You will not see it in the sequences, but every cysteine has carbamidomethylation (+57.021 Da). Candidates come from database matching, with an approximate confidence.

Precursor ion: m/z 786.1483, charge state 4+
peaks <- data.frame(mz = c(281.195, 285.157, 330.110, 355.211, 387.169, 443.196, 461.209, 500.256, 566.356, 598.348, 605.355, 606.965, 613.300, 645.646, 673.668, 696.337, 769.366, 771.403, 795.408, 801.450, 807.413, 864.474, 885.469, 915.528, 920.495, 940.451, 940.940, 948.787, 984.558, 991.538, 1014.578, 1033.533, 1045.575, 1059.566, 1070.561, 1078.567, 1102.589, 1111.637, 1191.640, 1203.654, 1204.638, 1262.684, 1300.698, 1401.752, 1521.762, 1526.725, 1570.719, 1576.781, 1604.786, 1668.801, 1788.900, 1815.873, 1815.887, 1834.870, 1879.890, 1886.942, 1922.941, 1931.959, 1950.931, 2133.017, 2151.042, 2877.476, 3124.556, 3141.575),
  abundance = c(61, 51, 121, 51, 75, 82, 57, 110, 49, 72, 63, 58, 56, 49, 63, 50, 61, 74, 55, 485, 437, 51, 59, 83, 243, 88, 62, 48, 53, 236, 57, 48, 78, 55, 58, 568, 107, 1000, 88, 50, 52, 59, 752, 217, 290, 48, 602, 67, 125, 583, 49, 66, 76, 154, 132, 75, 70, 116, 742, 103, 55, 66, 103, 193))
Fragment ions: y3 +AHK (355.211), y5 +LH (605.355), y7 +SD (807.413), y8 +L (920.495), y9 +A (991.538), y10 +S (1078.567), y11 +L (1191.640), y12 +A (1262.684), y19 3+ (696.337), b6 (598.348), b9 +TN(deam)A (885.469), b15 (1521.762), b16 +M(ox) (1668.801), b18 +PN (1879.890), b18 2+ (940.451), b19 +A (1950.931), b21 +LS (2151.042), y18-H2O (1931.959), b3-H2O (281.195), b16-CH4SO (1604.786), b18-CH4SO (1815.887), b21-H2O (2133.017), a19 (1922.941), p (3141.575)
Putative peptide: KVADALTN(deam)AVAHVDDM(ox)PNALSALSDLHAHK, 75%; KVADALTN(deam)AVAHVDDMP(ox)NALSALSDLHAHK, 10%; another sequence or form, 15%
From protein: Hemoglobin subunit alpha (HBA1, P69905)
Protein positions: 62-91
Organism: Homo sapiens

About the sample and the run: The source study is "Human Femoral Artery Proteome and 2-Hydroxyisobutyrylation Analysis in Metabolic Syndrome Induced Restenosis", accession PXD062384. The sample analysed here came from Homo sapiens. Enzyme used for proteolysis: trypsin. Run on timsTOF Pro. Note that fragments of known charge are reported as if singly charged.